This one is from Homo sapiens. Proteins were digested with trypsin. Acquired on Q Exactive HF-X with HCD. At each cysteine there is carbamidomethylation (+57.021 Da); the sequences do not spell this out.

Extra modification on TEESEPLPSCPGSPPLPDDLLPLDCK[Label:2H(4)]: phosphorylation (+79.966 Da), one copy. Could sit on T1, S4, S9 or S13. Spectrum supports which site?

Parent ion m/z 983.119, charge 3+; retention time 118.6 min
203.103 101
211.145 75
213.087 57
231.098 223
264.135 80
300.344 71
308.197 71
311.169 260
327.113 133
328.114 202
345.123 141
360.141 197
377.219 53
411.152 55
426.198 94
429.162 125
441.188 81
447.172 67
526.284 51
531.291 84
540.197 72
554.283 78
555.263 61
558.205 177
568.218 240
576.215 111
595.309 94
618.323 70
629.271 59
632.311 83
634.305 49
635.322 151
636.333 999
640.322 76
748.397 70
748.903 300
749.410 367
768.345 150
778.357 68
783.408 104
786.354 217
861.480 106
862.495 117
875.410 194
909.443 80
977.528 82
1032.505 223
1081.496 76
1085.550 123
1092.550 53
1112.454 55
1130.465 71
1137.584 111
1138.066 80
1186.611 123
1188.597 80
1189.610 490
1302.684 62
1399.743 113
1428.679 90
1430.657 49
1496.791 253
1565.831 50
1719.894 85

The modification must be on S13, not on S9, to fit y16(2+) at 909.443 and b10 at 1130.465. A fit to b5 at 576.215, b7 at 786.354 and y16(2+) at 909.443 is obtained with S13 and not with S4. Putting the modification on S13 matches b2 at 231.098, b3 at 360.141 and b7 at 786.354; putting it on T1 does not. Position of the modification: S13. Written out: TEESEPLPSCPGS[Phospho]PPLPDDLLPLDCK[Label:2H(4)].

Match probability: 99%
Peak identities: 636.333 = y5 | 1189.610 = y10 | 749.410 = y6 | 748.903 = y13(2+) | 311.169 = y2 | 1496.791 = y13 | 231.098 = b2 | 1032.505 = y19-98(2+) | 786.354 = b7 | 328.114 = internal PDD | 360.141 = b3 | 558.205 = b5-18 | 768.345 = b7-18 | 345.123 = internal PSC | 327.113 = internal PSC-18 | 429.162 = b4-18 | 862.495 = y7 | 1399.743 = y12 | 576.215 = b5 | 1137.584 = y21-98(2+) | 783.408 = y14-98(2+) | 203.103 = a2 | 595.309 = y10(2+) | 426.198 = y3 | 1719.894 = y16-98 | 977.528 = y8 | 909.443 = y16(2+) | 554.283 = internal PDDLL | 1081.496 = y19(2+) | 211.145 = internal PL | 1130.465 = b10 | 308.197 = internal PLP | 618.323 = y5-18 | 447.172 = b4 | 1302.684 = y11 | 555.263 = internal PLPSC | 629.271 = internal PGS[Phospho]PPL | 213.087 = b2-18 | 1112.454 = b10-18 | 1092.550 = y9 | 1565.831 = y14-98